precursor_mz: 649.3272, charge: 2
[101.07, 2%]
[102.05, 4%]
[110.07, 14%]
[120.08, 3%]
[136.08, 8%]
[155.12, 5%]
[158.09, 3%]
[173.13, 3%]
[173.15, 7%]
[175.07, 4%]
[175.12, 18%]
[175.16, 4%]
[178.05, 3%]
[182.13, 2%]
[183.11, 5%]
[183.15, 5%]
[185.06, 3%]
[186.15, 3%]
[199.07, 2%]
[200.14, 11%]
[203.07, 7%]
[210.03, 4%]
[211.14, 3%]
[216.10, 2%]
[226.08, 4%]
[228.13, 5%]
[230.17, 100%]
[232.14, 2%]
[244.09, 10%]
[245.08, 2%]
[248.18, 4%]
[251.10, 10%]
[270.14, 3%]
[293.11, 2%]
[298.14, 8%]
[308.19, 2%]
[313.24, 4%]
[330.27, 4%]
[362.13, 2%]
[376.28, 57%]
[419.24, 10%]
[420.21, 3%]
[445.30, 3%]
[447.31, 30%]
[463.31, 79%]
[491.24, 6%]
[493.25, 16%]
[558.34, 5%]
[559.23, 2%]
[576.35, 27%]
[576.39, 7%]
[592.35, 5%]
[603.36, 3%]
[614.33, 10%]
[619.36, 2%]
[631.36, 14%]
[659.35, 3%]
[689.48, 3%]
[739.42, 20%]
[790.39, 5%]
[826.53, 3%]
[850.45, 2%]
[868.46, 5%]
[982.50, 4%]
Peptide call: DSLNEYEAK(tmt)
Estimated confidence: firm
Modified residues: a TMT 6/10/11-plex tag on K9; Calculated mass: 1296.6401 Da; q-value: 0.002; Organism: Homo sapiens; Observed mass: 1296.640 Da; Stretches of unproven order: D1-S2
Fragment matches:
102.05	immonium E
136.08	immonium Y
175.07	a2
185.06	b2-H2O
203.07	b2
230.17	whole tag
298.14	b3-H2O
376.28	y1
447.31	y2
558.34	y3-H2O
559.23	b5
576.35	y3
739.42	y4
850.45	y5-H2O
868.46	y5
982.50	y6

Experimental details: The analysed material came from Homo sapiens. Protein cleavage by trypsin. The experiment used Q Exactive HF-X as its mass spectrometer. Note that fragments of known charge are reported as if singly charged.